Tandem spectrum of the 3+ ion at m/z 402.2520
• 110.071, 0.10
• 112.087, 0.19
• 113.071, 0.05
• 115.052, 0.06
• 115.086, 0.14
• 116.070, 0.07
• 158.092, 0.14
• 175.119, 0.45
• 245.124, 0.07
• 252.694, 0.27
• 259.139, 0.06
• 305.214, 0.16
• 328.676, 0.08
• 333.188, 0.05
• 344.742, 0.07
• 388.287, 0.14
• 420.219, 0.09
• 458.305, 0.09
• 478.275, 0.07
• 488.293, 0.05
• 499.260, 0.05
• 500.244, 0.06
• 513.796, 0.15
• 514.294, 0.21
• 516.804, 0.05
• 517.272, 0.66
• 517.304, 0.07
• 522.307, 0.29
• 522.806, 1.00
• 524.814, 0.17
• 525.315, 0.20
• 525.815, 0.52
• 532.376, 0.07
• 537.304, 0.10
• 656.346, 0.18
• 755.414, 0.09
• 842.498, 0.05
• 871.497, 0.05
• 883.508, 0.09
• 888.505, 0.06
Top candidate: (+304.21)-KVRPSASR (moderate) or K(+304.21)VRPSASR (very low)
Same sequence; the site is what is uncertain.
Protein match: Palladin (PALLD, Q8WX93) | Location: 1340-1347 | Taxon: Homo sapiens | Precursor neutral mass: 1203.734 Da
Peaks accounted for (best match):
ion	m/z
y5	517.27
y1	175.12
imm. R-NH3	112.09
y6-NH3	656.35
intact tag	305.21
y1-NH3	158.09
y4	420.22
y7-NH3	755.41
y6-NH3^2+	328.68
b3^2+	344.74
b2	532.38
y2-NH3	245.12
y5^2+	259.14
y5-NH3	500.24
y5-H2O	499.26
y3	333.19

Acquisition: Species of origin: Homo sapiens. Digestion: trypsin. The instrument was Orbitrap Exploris 480, and the fragmentation method was HCD.